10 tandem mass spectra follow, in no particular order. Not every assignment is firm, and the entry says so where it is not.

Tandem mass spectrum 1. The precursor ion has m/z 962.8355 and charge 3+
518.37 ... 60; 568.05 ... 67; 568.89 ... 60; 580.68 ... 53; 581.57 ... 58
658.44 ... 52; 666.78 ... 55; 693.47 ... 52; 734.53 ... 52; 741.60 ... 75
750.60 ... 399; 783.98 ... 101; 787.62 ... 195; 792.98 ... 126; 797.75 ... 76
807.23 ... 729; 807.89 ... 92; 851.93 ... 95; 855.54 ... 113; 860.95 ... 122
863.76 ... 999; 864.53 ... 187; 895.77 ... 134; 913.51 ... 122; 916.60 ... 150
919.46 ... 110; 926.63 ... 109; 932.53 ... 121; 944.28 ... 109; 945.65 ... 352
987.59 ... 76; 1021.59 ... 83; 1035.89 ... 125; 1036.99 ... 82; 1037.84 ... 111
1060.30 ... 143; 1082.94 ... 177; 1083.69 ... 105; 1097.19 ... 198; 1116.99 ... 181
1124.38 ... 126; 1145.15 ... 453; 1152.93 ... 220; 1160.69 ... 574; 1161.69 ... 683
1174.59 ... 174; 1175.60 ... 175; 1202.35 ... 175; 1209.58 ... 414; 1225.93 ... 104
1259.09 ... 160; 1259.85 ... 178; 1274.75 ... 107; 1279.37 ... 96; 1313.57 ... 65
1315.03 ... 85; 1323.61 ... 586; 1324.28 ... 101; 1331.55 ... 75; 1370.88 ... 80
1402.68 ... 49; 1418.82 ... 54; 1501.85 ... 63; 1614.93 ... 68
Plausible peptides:
* LSNEHDHLDIPIDLLPYLFFQFAK isolated at M+1, 90%
Ion assignments: 787.62 [y6] | 1160.69 [y9] | 1501.85 [y12] | 1614.93 [y13] | 807.89 [y13^2+] | 913.51 [y15^2+] | 1174.59 [b10] | 750.60 [b13^2+] | 807.23 [b14^2+] | 863.76 [b15^2+] | 741.60 [b13-H2O^2+]

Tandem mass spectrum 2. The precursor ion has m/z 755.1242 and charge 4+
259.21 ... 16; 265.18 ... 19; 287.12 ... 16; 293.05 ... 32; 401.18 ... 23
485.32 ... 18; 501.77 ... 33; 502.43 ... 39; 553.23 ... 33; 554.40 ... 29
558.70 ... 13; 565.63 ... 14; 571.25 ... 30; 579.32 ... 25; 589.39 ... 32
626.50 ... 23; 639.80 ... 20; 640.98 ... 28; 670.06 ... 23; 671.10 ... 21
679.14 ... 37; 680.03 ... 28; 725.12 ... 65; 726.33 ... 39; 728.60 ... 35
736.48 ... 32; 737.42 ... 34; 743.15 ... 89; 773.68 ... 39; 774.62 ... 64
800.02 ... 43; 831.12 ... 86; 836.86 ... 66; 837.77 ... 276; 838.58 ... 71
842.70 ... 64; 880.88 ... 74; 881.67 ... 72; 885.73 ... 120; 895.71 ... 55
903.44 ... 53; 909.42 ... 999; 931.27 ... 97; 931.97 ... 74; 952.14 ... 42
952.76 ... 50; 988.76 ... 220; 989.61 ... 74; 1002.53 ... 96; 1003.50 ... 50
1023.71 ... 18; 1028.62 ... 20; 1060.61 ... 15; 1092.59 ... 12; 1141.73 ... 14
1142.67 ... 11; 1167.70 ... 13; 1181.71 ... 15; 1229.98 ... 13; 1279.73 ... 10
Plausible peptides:
* YEAEQDVHNAAEIVGIHLEGPFISENK(+8), 99%
Ion assignments: 639.80 [y11^2+] | 725.12 [y13^2+] | 774.62 [y14^2+] | 831.12 [y15^2+] | 895.71 [y16^2+] | 931.27 [y17^2+] | 885.73 [y24^3+] | 909.42 [y25^3+] | 293.05 [b2] | 579.32 [b10^2+]

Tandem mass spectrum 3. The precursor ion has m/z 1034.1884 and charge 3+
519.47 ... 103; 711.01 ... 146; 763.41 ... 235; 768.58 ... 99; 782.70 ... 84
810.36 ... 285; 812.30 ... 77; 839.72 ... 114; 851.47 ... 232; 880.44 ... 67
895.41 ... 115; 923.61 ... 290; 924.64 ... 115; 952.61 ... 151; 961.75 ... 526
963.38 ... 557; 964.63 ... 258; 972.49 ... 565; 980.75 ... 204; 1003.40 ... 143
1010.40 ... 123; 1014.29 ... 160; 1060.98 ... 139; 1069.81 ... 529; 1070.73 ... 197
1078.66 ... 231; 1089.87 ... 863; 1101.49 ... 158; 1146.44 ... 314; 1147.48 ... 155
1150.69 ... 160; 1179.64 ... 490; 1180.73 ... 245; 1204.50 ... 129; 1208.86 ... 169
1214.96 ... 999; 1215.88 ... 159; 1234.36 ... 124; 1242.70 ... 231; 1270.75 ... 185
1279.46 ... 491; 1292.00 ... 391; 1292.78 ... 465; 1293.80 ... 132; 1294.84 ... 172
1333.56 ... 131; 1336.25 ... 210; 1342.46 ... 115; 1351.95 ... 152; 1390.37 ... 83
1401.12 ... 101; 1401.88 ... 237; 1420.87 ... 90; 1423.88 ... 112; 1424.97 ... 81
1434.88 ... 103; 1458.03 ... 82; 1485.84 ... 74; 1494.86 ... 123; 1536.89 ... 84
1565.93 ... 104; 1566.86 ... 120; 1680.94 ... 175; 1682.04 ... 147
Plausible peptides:
* SVLMLEHLGWQEAADKITDSIEDTIASK, 99%
Ion assignments: 519.47 [y5] | 763.41 [y7] | 1078.66 [y10] | 1179.64 [y11] | 1292.78 [y12] | 1420.87 [y13] | 711.01 [y13^2+] | 768.58 [y14^2+] | 839.72 [y16^2+] | 1089.87 [y20^2+] | 1146.44 [y21^2+] | 1214.96 [y22^2+] | 1279.46 [y23^2+] | 1458.03 [y26^2+] | 972.49 [y26^3+] | 923.61 [b8] | 980.75 [b9] | 1294.84 [b11] | 1423.88 [b12] | 1494.86 [b13] | 1565.93 [b14] | 1680.94 [b15] | 961.75 [b17^2+] | 1069.81 [b19^2+] | 1234.36 [b22^2+] | 1292.00 [b23^2+] | 1342.46 [b24^2+] | 952.61 [a9 or b17-H2O^2+] | 924.64 [b8 iso1] | 1180.73 [y11 iso1] | 1293.80 [y12 iso1] | 1424.97 [b12 iso1] | 1566.86 [b14 iso1] | 1682.04 [b15 iso1]

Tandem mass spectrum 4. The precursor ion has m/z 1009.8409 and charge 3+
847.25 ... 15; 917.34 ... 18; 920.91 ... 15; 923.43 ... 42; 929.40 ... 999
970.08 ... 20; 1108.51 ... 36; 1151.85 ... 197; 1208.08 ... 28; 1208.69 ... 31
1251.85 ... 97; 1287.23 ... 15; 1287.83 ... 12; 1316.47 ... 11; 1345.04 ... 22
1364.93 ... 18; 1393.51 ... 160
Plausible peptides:
* EIPDASISFEVFADDLETMEK(+8)EAAILK(+8), 90%
Ion assignments: 970.08 [y17^2+] | 1108.51 [y19^2+] | 1151.85 [y20^2+] | 1208.08 [y21^2+] | 1251.85 [y22^2+] | 1345.04 [y24^2+] | 1393.51 [y25^2+] | 929.40 [y25^3+]

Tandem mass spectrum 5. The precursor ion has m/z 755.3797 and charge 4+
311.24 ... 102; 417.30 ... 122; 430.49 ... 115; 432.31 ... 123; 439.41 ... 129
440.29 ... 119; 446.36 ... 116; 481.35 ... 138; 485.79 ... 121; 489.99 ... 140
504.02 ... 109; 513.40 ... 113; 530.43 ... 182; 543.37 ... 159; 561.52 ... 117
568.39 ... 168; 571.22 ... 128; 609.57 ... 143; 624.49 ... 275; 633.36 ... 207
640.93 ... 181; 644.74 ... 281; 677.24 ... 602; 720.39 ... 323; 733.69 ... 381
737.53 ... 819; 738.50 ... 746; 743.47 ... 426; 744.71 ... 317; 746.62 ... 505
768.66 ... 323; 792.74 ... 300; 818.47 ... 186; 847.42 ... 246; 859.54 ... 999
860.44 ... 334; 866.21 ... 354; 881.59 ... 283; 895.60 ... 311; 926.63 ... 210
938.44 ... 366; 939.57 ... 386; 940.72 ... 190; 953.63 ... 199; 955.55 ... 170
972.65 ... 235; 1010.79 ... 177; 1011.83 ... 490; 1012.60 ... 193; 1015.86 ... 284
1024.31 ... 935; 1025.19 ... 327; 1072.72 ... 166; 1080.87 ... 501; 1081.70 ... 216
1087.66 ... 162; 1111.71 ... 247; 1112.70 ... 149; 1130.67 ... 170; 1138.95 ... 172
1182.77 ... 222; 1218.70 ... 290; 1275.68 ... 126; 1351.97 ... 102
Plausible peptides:
* TAENLDVPIYLHPAPVNSDIYQSYYK(+8), 90%
Ion assignments: 481.35 [y3] | 568.39 [y4] | 859.54 [y6] | 430.49 [y6^2+] | 972.65 [y7] | 1087.66 [y8] | 895.60 [y15^2+] | 1138.95 [y19^2+] | 792.74 [y20^3+] | 743.47 [b7] | 953.63 [b9] | 866.21 [b16^2+] | 1024.31 [b19^2+] | 1080.87 [b20^2+] | 955.55 [y7-NH3] | 860.44 [y6 iso1]

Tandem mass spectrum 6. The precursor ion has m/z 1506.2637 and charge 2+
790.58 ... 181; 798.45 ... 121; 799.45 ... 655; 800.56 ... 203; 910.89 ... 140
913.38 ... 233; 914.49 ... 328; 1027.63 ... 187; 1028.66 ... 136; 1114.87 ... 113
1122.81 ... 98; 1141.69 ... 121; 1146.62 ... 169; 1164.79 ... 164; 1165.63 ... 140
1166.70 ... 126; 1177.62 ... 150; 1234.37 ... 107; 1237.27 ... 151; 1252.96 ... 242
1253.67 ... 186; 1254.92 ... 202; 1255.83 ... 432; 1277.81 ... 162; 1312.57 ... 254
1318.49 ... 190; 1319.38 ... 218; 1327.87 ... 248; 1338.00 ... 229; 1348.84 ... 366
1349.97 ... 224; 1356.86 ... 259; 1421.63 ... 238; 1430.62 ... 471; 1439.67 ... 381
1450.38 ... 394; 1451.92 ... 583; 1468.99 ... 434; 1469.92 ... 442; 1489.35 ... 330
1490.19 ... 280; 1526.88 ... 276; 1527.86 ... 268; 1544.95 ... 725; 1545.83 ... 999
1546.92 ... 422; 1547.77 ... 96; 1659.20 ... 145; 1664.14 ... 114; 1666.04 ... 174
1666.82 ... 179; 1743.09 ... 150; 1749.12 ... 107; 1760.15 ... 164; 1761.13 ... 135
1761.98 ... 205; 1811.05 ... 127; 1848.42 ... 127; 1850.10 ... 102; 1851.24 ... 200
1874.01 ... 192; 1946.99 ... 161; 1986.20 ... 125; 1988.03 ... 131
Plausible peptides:
* MVEGLMHDLNITIPVAIHLDHGSSFEK(+8), 90%
Ion assignments: 799.45 [y7] | 914.49 [y8] | 1027.63 [y9] | 1164.79 [y10] | 1277.81 [y11] | 1348.84 [y12] | 1544.95 [y14] | 1986.20 [y18] | 798.45 [b7] | 913.38 [b8] | 1253.67 [b11] | 1146.62 [y10-H2O] | 1526.88 [y14-H2O] | 800.56 [y7 iso1] | 1028.66 [y9 iso1] | 1165.63 [y10 iso1] | 1349.97 [y12 iso1] | 1527.86 [y14-H2O iso1]

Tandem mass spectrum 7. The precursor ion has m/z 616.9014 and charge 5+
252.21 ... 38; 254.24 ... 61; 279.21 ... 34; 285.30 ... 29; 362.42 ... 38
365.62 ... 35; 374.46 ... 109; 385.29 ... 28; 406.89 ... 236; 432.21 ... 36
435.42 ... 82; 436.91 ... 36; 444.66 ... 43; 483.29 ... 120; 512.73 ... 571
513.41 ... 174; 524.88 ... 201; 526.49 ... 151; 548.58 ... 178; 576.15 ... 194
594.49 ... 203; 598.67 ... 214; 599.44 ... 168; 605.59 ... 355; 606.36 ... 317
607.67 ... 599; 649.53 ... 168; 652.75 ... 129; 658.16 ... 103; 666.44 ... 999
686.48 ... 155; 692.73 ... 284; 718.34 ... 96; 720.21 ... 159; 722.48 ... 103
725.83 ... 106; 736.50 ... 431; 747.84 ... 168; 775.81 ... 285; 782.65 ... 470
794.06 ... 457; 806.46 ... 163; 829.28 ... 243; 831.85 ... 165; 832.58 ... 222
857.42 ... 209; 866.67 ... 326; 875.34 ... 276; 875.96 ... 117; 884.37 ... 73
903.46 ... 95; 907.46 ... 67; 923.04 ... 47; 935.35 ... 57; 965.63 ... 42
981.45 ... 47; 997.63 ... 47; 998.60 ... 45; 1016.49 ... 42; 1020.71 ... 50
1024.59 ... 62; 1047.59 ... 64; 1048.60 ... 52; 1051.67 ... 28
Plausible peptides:
* R(+10)GVEYHSANPPLYDSSTFHQTSLGGDVK(+8), 90%
Ion assignments: 254.24 [y2] | 483.29 [y5] | 649.53 [y12^2+] | 736.50 [y14^2+] | 794.06 [y15^2+] | 875.34 [y16^2+] | 686.48 [y19^3+] | 1024.59 [b9] | 512.73 [b9^2+] | 666.44 [b12^2+] | 747.84 [b13^2+] | 1016.49 [b18^2+] | 829.28 [b22^3+] | 923.04 [y17-H2O^2+]

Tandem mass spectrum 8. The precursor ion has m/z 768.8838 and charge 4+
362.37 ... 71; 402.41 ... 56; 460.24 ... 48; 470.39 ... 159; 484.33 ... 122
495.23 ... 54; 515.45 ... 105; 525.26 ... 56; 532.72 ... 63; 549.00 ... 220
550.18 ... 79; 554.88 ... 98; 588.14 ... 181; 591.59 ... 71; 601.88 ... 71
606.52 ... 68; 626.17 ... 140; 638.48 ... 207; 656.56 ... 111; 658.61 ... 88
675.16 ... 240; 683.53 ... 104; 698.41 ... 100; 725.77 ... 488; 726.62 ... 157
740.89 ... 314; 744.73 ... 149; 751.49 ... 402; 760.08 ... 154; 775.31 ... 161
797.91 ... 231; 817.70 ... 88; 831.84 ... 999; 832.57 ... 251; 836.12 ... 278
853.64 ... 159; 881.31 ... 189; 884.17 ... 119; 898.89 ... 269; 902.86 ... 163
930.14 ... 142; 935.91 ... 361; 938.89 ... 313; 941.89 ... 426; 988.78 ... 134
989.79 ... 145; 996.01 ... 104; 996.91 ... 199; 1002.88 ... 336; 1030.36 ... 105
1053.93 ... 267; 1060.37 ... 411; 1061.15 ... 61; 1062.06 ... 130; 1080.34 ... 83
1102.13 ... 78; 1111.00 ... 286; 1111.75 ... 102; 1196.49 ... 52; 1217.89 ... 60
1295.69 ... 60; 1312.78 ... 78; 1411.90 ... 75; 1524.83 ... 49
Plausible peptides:
* HIESTN(deam)GINDDDVIVTHDAVRPFLTHR, 70%
* HIESTNGIN(deam)DDDVIVTHDAVRPFLTHR, 10%
The doubt is over which residue is modified.
Ion assignments for the first candidate: 606.52 [y10^2+] | 675.16 [y11^2+] | 725.77 [y12^2+] | 775.31 [y13^2+] | 831.84 [y14^2+] | 554.88 [y14^3+] | 881.31 [y15^2+] | 938.89 [y16^2+] | 626.17 [y16^3+] | 996.01 [y17^2+] | 1053.93 [y18^2+] | 1111.00 [y19^2+] | 740.89 [y19^3+] | 1411.90 [y25^2+] | 941.89 [y25^3+] | 484.33 [b9^2+] | 1524.83 [b14] | 988.78 [b18^2+] | 549.00 [y9^2+ or y14-H2O^3+] | 683.53 [b19^3+ or b6]

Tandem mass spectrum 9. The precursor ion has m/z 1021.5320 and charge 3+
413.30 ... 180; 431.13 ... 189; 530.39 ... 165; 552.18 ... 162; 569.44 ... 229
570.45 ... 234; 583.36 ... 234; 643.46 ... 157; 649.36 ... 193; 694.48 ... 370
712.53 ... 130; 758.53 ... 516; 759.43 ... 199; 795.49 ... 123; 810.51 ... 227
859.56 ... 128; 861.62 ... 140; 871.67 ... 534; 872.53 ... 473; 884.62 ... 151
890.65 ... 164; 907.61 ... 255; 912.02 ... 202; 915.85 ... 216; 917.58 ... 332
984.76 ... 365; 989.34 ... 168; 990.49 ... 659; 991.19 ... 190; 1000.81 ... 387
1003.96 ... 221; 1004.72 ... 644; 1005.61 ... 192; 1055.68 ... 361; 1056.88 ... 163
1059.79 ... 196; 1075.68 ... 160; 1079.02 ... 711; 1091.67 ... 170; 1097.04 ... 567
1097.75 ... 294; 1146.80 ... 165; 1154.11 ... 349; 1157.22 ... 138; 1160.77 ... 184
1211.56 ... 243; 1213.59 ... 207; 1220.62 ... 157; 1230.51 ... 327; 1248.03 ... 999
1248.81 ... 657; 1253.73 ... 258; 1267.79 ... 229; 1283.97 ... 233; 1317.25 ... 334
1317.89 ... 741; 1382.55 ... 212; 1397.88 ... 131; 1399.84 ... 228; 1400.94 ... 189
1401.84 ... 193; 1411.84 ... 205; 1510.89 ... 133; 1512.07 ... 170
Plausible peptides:
* LQANAAPIQLPIGAEDEFEAIIDLVEM(ox)K(+8), 90%
Ion assignments: 431.13 [y3] | 530.39 [y4] | 643.46 [y5] | 758.53 [y6] | 871.67 [y7] | 984.76 [y8] | 1055.68 [y9] | 1079.02 [y19^2+] | 1248.03 [y22^2+] | 569.44 [b6] | 907.61 [b9] | 1004.72 [b19^2+] | 1097.04 [b21^2+] | 413.30 [y3-H2O] | 649.36 [b7-NH3] | 890.65 [b9-NH3] | 759.43 [y6 iso1] | 1056.88 [y9 iso1]

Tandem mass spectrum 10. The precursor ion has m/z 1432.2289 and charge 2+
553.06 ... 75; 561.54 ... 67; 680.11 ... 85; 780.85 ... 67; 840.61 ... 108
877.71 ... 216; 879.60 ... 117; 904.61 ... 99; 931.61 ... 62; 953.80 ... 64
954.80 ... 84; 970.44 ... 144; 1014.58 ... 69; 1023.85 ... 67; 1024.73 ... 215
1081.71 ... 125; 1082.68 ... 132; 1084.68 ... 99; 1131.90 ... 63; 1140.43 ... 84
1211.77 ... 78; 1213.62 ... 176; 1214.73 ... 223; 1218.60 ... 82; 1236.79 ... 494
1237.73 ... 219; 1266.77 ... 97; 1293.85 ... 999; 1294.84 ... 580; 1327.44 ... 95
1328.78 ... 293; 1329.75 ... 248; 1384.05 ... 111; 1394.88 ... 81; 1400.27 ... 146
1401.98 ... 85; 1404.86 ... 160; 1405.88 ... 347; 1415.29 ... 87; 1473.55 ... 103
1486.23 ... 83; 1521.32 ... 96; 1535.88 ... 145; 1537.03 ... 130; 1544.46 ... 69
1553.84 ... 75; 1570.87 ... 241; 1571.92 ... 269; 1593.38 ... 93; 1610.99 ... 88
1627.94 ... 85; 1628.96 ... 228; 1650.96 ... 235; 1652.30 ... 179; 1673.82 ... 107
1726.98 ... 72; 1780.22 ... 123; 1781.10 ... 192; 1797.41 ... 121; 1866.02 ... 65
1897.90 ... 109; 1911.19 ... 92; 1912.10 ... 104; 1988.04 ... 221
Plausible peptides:
* NPDISIAELMEDIEGPDFPTAGLILGK(+8), 90%
Ion assignments: 877.71 [y9] | 1024.73 [y10] | 1236.79 [y12] | 1293.85 [y13] | 1535.88 [y15] | 1650.96 [y16] | 1911.19 [y18] | 840.61 [b8] | 1084.68 [b10] | 1213.62 [b11] | 1328.78 [b12] | 1570.87 [b14] | 1627.94 [b15] | 1404.86 [y14-H2O] | 1405.88 [y14-NH3] | 1553.84 [b14-NH3] | 1237.73 [y12 iso1] | 1294.84 [y13 iso1] | 1329.75 [b12 iso1] | 1537.03 [y15 iso1] | 1571.92 [b14 iso1] | 1912.10 [y18 iso1]

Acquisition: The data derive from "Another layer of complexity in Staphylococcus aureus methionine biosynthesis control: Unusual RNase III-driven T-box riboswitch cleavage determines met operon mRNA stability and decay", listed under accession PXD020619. The sample was sourced from Staphylococcus aureus subsp. aureus str. Newman. Protease used: trypsin. Low-resolution MS/MS; allow 0.5 m/z on fragment masses.